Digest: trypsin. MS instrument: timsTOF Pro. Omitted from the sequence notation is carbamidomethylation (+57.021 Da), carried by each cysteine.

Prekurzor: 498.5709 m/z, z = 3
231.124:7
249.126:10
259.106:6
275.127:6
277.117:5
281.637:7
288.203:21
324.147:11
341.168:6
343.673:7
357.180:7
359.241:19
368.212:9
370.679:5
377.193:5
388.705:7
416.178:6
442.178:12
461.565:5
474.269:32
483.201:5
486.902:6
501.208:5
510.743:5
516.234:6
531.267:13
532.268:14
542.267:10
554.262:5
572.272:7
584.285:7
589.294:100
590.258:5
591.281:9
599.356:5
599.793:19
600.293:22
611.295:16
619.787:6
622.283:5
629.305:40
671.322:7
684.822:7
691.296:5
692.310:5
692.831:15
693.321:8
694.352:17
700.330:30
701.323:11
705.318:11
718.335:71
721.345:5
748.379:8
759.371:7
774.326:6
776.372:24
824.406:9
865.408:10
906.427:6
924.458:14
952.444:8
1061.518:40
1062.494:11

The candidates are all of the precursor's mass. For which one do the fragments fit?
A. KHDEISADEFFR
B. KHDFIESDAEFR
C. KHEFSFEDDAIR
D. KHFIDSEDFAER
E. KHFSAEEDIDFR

KHEFSFEDDAIR, labeled C. How many b and y ions match? 0 for A, 0 for B, 10 for C, 0 for D and 1 for E.

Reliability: high, 99%
Ion assignments: 259.106 EF-H2O internal | 277.117 EF internal | 288.203 y2 | 359.241 y3 | 377.193 b3-H2O | 474.269 y4 | 501.208 HEFS internal | 542.267 b4 | 572.272 y5-NH3 | 589.294 y5 | 611.295 b5-H2O | 629.305 b5 | 700.330 y6-H2O | 718.335 y6 | 748.379 a6 | 776.372 b6 | 865.408 y7 | 952.444 y8